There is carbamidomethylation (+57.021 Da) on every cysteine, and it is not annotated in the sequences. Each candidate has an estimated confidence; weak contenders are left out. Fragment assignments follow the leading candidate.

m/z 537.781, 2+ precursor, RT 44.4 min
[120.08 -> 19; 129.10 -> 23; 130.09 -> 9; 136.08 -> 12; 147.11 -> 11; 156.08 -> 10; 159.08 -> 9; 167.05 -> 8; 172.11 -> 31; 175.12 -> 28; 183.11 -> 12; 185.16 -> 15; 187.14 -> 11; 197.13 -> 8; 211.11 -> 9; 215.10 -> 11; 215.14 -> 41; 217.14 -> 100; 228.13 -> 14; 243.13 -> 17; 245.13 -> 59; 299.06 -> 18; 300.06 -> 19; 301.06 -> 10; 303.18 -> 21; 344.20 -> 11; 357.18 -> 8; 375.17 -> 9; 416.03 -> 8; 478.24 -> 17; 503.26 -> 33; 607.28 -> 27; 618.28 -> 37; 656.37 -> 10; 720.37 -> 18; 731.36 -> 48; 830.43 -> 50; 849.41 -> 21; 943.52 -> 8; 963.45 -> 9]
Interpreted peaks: 175.12 is y1+ | 303.18 is y2+ | 503.26 is y4+ | 618.28 is y5+ | 731.36 is y6+ | 830.43 is y7+ | 943.52 is y8+ | 245.13 is b2+ | 344.20 is b3+ | 217.14 is a2+
Proposed peptide: MLVLDAEQR
Estimated confidence: 0.99
PTMs: none | Formula: C45H79N13O15S | Calculated mass: 1073.5539 Da | Explained intensity: 47% | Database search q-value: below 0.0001 | Taxon: Mus musculus | Neutral mass: 1073.547 Da

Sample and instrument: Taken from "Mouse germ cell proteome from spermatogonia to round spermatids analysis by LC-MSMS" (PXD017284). Sample origin: Mus musculus. The sample: material: male germ cells; fraction: fraction 1. Proteins were subjected to digestion with trypsin. Acquisition details: instrument Q Exactive HF, fragmentation HCD.